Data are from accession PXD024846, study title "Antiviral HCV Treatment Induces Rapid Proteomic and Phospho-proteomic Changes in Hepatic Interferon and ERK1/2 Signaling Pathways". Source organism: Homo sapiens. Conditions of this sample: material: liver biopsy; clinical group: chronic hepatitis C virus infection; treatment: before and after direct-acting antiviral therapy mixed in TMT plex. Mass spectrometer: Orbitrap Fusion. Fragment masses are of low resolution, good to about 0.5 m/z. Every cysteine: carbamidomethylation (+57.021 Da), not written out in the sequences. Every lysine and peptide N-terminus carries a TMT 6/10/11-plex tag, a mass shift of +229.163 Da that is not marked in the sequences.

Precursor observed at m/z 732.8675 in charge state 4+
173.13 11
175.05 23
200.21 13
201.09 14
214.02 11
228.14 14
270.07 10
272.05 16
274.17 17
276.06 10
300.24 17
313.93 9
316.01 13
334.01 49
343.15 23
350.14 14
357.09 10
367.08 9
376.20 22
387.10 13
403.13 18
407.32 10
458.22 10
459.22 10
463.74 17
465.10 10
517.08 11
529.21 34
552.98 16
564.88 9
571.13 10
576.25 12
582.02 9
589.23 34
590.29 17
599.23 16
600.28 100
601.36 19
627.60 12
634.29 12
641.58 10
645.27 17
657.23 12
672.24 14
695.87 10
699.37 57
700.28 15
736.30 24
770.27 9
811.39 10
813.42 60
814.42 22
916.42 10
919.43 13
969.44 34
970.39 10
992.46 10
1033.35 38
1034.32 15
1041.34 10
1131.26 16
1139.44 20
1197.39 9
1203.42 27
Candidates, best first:
* DLAAVNLDSSLADLGLDS(+79.97)LM(+15.99)SVEVR (confidence 85%)
* DLAAVNLDSS(+79.97)LADLGLDSLM(+15.99)SVEVR (confidence 5%)
PTMs: phosphorylation on S18 and oxidation on M20 | Bond coverage: 10 of 24 | Residues whose order the peaks leave open: D1-L2, L7-L19, S21-V22
Marked peaks for the first candidate: 175.05 y1 +R; 274.17 y2 +V; 403.13 y3 +E; 589.23 y5 +SV; 736.30 y6 +M(+15.99); 458.22 b2 +DL; 529.21 b3 +A; 600.28 b4 +A; 699.37 b5 +V; 813.42 b6 +N; 1033.35 y9-98; 590.29 y5+i; 601.36 b4+i; 1034.32 y9-98+i